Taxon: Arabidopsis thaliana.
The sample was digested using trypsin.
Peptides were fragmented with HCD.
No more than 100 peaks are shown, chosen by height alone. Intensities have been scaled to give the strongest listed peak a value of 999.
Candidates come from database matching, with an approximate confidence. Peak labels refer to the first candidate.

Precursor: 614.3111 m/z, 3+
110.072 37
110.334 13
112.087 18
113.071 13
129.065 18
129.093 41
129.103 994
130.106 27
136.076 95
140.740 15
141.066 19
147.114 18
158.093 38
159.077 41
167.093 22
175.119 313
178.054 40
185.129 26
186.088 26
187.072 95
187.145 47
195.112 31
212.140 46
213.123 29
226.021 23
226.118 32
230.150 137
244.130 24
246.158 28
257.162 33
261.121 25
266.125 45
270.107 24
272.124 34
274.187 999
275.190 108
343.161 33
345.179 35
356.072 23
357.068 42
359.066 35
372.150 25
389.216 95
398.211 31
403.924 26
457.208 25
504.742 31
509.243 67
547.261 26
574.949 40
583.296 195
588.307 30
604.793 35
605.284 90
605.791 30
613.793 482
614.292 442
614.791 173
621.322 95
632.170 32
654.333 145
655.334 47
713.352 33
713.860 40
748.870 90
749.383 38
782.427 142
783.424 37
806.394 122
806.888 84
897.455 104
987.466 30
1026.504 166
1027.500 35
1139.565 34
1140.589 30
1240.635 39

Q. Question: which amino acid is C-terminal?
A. R, arginine.

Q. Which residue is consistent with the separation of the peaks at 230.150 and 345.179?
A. Spacing 115.029 -> aspartate (D), residue mass 115.027.

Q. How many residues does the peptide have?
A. 16 residues in total.

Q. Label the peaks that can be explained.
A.
175.119 → y1
274.187 → y2
389.216 → y3
195.112 → y3^2+
583.296 → y4
654.333 → y5
782.427 → y6
897.455 → y7
1026.504 → y8
1139.565 → y9
1240.635 → y10
713.352 → y12^2+
748.870 → y13^2+
806.394 → y14^2+
230.150 → b2
345.179 → b3
158.093 → y1-NH3
257.162 → y2-NH3
504.742 → y8-H2O^2+
212.140 → b2-H2O
213.123 → b2-NH3
398.211 → b4-H2O
343.161 → b7-NH3^2+
129.065 → AG internal
159.077 → DA-CO internal
186.088 → GQ internal
187.072 → DA internal
244.130 → KD internal
266.125 → AH(+57.02) internal
372.150 → DAGQ internal
110.072 → imm H
112.087 → imm R-NH3
275.190 → y2 isotope
655.334 → y5 isotope
713.860 → y12^2+ isotope
783.424 → y6 isotope
1027.500 → y8 isotope

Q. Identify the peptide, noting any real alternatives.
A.
- TKDAGQTIEDKAH(+57.02)DVR	0.85

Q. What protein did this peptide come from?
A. Oleosin 5 (At3g01570, Q9SS98), residues 143 to 158.